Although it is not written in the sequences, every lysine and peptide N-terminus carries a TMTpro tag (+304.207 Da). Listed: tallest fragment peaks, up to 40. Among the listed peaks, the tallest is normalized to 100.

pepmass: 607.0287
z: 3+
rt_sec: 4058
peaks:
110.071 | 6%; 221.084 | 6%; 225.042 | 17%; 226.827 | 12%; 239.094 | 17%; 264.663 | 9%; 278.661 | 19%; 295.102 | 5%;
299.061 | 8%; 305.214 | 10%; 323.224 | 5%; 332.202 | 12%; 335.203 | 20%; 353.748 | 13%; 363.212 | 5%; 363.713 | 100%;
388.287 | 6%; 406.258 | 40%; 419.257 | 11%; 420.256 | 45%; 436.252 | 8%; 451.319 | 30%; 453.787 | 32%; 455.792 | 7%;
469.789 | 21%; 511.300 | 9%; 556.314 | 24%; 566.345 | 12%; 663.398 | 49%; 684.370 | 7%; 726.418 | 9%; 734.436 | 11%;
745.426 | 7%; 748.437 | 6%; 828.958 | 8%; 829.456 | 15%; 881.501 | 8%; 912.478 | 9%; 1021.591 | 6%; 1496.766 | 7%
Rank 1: NHLGIVFAPDK [confident, 99%]
Mods: only the fixed ones
Precursor mass error: -0.3 ppm
Cleavages seen: 10 of 10
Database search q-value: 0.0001
Order not shown by the fragments: none
Peak assignments: imm(H) 110.07; b2(2+) 278.66; whole tag 305.21; y3(2+) 332.20; b3(2+) 335.20; b4(2+) 363.71; b1 419.26; b5(2+) 420.26; y1 451.32; b6(2+) 469.79; b2 556.31; y2 566.35; y3 663.40; b4 726.42; y4 734.44; y5 881.50

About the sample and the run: enzyme=trypsin. Acquired on Orbitrap Fusion Lumos.